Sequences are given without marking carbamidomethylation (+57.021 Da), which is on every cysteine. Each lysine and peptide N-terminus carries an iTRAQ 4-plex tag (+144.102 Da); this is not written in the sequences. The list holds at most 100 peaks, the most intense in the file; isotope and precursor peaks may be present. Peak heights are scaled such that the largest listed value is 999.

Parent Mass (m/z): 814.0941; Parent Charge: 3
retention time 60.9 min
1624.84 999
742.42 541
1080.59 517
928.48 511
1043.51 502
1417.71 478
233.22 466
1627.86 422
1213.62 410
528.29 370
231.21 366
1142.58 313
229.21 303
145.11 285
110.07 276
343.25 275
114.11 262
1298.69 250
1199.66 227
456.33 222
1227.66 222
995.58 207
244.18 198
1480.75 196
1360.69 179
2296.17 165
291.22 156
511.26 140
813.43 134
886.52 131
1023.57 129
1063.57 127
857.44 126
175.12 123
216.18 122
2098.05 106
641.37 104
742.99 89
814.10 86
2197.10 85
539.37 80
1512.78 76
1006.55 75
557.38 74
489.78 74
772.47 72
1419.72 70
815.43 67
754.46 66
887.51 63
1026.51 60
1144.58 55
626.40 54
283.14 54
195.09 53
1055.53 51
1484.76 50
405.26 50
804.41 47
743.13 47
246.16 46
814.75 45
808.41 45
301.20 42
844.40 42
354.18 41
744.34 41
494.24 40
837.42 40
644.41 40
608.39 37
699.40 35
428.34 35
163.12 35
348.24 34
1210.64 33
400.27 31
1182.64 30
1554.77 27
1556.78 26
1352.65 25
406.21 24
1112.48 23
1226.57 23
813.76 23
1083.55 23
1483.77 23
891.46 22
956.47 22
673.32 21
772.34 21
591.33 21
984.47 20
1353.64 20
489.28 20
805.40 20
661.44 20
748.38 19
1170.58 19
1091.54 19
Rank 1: VVITSQNHGFAVDADTLPANAR - 0.99
PTMs: only the fixed ones
Theoretical neutral mass: 2439.2628 Da
Precursor error: -1.0 ppm
Share of listed intensity explained: 64%
Neutral mass: 2439.260 Da
Order taken from the database: P18-N20
Fragment assignments: Imm-H at 110.07, reporter ion at 114.11, whole tag at 145.11, y1+ at 175.12, int HG at 195.09, a1+ at 216.18, b1+ at 244.18, y2+ at 246.16, int PAN at 283.14, b2+ at 343.25, int PANA at 354.18, a3+ at 428.34, b3+ at 456.33, y5-NH3+ at 511.26, y5+ at 528.29, b4-H2O+ at 539.37, b4+ at 557.38, b5-H2O+ at 626.40, y6+ at 641.37, b5+ at 644.41, y7+ at 742.42, b13-NH3++ at 748.38, b6-H2O+ at 754.46, b6+ at 772.47, prec-NH3+++ at 808.41, prec+++ at 814.10, y8+ at 857.44, b7+ at 886.52, b16-H2O++ at 891.46, y9+ at 928.48, y19-NH3++ at 984.47, a8+ at 995.58, b8-NH3+ at 1006.55, b8+ at 1023.57, y10+ at 1043.51, b9-NH3+ at 1063.57, b9+ at 1080.59, y11+ at 1142.58, a10+ at 1199.66, b10-NH3+ at 1210.64, y12+ at 1213.62, b10+ at 1227.66, b11+ at 1298.69, y13+ at 1360.69, y14+ at 1417.71, b13+ at 1512.78, y15+ at 1554.77, y20+ at 2098.05, y21+ at 2197.10

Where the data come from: The sample was prepared from Neisseria gonorrhoeae. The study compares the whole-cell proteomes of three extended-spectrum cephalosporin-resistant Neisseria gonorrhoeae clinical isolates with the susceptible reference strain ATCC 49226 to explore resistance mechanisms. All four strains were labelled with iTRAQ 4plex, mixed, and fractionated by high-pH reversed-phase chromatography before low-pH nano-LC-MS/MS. Sample details: material: cells; medium: GC agar; time: 20 h growth; extract: whole-cell lysate, tryptic peptides; itraq channels: reference strain ATCC 49226 (114) and three cephalosporin-resistant clinical isolates (115, 116, 117). The peptides result from digestion with trypsin. Measured on Q Exactive.